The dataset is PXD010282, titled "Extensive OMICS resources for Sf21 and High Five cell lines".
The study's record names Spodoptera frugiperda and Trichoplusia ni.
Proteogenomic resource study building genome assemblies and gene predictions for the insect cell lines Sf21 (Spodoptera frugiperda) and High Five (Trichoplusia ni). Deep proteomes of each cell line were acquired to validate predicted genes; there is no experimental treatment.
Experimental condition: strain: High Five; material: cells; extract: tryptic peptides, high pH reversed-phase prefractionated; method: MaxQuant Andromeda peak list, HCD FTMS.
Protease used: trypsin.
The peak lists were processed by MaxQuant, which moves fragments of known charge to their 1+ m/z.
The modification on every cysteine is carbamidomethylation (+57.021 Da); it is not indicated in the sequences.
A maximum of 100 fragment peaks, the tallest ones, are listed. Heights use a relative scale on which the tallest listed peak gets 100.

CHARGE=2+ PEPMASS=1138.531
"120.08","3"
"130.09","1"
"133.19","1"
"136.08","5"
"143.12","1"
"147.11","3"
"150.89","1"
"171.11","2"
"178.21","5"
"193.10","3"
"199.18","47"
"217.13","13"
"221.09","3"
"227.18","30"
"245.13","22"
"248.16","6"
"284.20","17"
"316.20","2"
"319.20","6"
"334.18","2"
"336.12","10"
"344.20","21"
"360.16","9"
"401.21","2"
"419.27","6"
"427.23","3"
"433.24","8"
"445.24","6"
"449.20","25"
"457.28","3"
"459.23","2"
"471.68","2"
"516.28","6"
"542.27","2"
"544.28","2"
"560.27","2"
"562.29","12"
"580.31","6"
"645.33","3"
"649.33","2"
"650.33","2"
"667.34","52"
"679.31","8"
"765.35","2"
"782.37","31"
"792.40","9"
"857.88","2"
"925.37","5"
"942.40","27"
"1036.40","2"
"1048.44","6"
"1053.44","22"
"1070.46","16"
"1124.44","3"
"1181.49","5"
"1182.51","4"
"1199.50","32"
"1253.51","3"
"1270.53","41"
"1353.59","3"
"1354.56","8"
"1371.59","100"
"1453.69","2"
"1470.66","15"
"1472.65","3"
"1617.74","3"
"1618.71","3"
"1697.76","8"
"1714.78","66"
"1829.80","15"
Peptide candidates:
1) IIGYDPFVTAEQCN[Deamidated]SFNATK: 0.99
Monoisotopic mass: 2275.0467 Da | Backbone bonds with an ion: 18 of 19 | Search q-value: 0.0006 | Protein: D-3-phosphoglycerate dehydrogenase (LOC113496177, A0A7E5VS83) | Residues the ladder does not order: none
Ions assigned:
- 147.11: y1
- 248.16: y2
- 319.20: y3
- 433.24: y4
- 580.31: y5
- 667.34: y6
- 782.37: y7
- 942.40: y8
- 1070.46: y9
- 1199.50: y10
- 1270.53: y11
- 1371.59: y12
- 1470.66: y13
- 1617.74: y14
- 1714.78: y15
- 857.88: y15++
- 1829.80: y16
- 227.18: b2
- 284.20: b3
- 562.29: b5
- 130.09: y1-NH3
- 649.33: y6-H2O
- 765.35: y7-NH3
- 925.37: y8-NH3
- 1053.44: y9-NH3
- 1181.49: y10-H2O
- 1253.51: y11-NH3
- 1353.59: y12-H2O
- 1354.56: y12-NH3
- 1697.76: y15-NH3
- 544.28: b5-H2O
- 199.18: a2
- 143.12: IG-CO internal
- 171.11: IG internal
- 193.10: GY-CO internal
- 217.13: PF-CO internal
- 221.09: GY internal
- 245.13: PF internal
- 334.18: IGY internal
- 336.12: GYD internal
- 344.20: PFV internal
- 360.16: DPF internal
- 445.24: PFVT internal
- 449.20: IGYD internal
- 459.23: DPFV internal
- 516.28: PFVTA internal
- 645.33: PFVTAE internal
- 120.08: immonium F
- 136.08: immonium Y